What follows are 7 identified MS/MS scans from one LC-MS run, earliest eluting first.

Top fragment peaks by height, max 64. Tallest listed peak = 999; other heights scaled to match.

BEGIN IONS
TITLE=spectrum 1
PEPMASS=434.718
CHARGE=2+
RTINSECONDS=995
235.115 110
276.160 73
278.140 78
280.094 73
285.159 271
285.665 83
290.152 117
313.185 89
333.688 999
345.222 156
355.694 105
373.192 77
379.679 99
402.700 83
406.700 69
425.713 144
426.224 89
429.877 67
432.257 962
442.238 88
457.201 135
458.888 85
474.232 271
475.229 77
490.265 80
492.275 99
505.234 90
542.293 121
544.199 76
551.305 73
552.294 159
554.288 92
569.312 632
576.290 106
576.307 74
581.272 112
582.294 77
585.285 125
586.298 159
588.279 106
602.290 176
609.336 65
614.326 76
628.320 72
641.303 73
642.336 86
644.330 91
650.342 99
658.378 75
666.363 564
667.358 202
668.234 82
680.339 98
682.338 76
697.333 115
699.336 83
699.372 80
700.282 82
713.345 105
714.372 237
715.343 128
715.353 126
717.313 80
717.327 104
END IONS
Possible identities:
* SDPHSLGR | strong
Bonds covered: 4 of 7
Fragment matches: y3 (345.222), y4 (432.257), y5 (569.312), y5^2 (285.159), y6 (666.363), y6^2 (333.688), y5-18 (551.305), p-18^2 (425.713), int(PH) (235.115)

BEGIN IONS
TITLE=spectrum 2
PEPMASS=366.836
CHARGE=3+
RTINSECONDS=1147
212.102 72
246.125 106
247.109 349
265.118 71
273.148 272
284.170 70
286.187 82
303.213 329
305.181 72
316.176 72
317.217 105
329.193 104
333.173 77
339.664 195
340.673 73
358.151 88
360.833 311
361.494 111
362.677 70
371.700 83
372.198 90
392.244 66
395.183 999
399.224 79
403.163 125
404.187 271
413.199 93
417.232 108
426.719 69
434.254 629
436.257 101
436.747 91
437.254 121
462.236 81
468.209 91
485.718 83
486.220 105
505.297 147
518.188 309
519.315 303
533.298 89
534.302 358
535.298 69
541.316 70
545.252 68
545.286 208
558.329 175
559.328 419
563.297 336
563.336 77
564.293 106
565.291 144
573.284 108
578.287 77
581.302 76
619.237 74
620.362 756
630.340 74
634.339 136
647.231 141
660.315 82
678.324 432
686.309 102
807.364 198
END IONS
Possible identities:
* QYEDEMKR | very strong
Bonds covered: 6 of 7
Fragment matches: y2 (303.213), y3 (434.254), y4 (563.297), y5 (678.324), y5^2 (339.664), y6 (807.364), y6^2 (404.187), y7^2 (485.718), y2-17 (286.187), y3-17 (417.232), y4-18 (545.286), y4-18^2 (273.148), y5-18 (660.315), y6-18^2 (395.183), b3-18 (403.163), b4-18 (518.188), b5-18 (647.231), p-18^3 (360.833)

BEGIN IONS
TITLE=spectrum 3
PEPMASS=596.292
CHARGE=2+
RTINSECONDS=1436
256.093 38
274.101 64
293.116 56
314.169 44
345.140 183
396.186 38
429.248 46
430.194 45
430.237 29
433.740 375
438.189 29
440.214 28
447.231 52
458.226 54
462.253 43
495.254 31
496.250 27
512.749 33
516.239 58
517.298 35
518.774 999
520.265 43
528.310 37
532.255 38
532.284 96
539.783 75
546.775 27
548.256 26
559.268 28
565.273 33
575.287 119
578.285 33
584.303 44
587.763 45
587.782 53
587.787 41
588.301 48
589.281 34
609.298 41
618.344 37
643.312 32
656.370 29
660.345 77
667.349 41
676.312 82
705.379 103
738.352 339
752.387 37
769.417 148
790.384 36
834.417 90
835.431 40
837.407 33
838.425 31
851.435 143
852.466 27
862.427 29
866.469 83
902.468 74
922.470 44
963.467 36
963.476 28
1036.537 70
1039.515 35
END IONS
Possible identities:
* EVEESTDAALK | strong
Bonds covered: 5 of 10
Fragment matches: y5 (517.298), y6 (618.344), y7 (705.379), y8 (834.417), y9 (963.467), p-17^2 (587.782)

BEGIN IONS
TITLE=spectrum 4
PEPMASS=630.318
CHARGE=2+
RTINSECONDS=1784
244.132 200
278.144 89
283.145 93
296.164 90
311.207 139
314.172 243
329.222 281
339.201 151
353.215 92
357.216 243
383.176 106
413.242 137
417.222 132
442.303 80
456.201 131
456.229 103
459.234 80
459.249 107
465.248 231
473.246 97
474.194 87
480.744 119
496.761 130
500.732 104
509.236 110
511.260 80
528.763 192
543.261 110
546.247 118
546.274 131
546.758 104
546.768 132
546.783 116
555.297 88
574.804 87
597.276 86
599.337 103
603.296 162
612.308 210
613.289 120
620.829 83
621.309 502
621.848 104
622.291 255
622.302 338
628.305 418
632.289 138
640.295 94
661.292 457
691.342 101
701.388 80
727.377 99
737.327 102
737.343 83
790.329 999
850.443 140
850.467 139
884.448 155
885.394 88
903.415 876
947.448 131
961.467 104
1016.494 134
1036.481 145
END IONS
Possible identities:
* VGSILEEDNQR | very strong
Bonds covered: 5 of 10
Fragment matches: y3 (417.222), y5 (661.292), y6 (790.329), y7 (903.415), y8 (1016.494), b3 (244.132), b4 (357.216), b6 (599.337), y7-18 (885.394), y9-18^2 (543.261), b4-18 (339.201), p-18^2 (621.309)

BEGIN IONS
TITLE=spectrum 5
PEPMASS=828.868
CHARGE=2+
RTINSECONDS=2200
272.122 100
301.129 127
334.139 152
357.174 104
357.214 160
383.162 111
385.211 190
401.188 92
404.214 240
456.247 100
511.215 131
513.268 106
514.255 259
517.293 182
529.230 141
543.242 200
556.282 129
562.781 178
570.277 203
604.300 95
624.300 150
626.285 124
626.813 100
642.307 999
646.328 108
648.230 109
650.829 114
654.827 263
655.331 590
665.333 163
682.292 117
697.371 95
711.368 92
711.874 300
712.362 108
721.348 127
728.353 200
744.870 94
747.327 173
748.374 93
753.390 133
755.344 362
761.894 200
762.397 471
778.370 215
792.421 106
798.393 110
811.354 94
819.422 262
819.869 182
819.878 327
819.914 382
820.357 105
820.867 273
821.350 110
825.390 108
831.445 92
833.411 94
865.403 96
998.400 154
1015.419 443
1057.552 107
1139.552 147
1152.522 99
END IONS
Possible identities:
* VGDIEQPNNNAGNWE | strong
Bonds covered: 6 of 14
Fragment matches: y2 (334.139), y9 (1015.419), b3 (272.122), b4 (385.211), b5 (514.255), b6 (642.307), b11 (1152.522), y9-17 (998.400), b6-18 (624.300), b7-18 (721.348), a4 (357.214), p-17^2 (820.357)

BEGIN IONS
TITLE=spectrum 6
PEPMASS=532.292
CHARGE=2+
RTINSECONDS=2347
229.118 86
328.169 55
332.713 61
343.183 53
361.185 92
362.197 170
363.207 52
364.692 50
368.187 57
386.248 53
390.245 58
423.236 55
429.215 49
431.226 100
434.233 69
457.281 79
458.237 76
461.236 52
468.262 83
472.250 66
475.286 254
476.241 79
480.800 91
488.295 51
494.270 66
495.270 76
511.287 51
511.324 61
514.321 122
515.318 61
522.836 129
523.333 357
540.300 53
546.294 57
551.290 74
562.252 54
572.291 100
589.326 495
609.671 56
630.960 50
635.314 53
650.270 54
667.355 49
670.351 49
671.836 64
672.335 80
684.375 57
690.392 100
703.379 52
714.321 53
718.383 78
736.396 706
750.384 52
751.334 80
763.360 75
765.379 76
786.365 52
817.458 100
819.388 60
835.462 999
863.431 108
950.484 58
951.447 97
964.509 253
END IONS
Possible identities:
* VEVFNIGTGK | very strong
Bonds covered: 6 of 9; Protein's organism: Phocaeicola dorei
Fragment matches: y4 (362.197), y5 (475.286), y6 (589.326), y7 (736.396), y8 (835.462), y9 (964.509), b2 (229.118), y5-18 (457.281), y7-18 (718.383), y8-18 (817.458), b6-18 (684.375), int(VFN) (361.185)

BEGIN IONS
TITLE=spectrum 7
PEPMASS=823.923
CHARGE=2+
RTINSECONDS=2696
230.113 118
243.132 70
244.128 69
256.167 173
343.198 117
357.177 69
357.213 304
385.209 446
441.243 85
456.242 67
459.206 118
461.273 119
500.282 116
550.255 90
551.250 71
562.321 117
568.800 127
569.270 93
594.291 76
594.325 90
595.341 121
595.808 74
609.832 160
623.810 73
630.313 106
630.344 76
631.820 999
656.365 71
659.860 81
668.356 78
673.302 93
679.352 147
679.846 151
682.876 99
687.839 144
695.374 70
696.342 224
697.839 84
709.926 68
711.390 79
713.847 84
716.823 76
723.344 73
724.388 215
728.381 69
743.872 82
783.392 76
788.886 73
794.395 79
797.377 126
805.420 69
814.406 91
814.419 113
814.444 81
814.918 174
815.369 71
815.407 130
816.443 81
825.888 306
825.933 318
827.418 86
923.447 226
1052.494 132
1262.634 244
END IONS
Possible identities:
* AALEPIETEMTSLNK | strong
Bonds covered: 6 of 14
Fragment matches: y4 (461.273), y5 (562.321), y8 (923.447), y9 (1052.494), y11 (1262.634), y11^2 (631.820), y12^2 (696.342), b3 (256.167), b4 (385.209), b6 (595.341), b7 (724.388), y2-17 (244.128), y3-17 (357.213), y13-18^2 (743.872), p-18^2 (814.918), p-17^2 (815.407), int(LE) (243.132)

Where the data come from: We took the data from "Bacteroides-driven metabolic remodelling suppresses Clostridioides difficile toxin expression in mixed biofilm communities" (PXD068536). Species sampled: Phocaeicola dorei CL02T00C15. The study asks how Bacteroides species change Clostridioides difficile toxin expression in mixed biofilms. Proteomics compares Phocaeicola (Bacteroides) dorei biofilms grown alone with biofilms co-cultured with C. difficile, three biological replicates each. Enzyme used for proteolysis: trypsin. Measured on timsTOF Pro.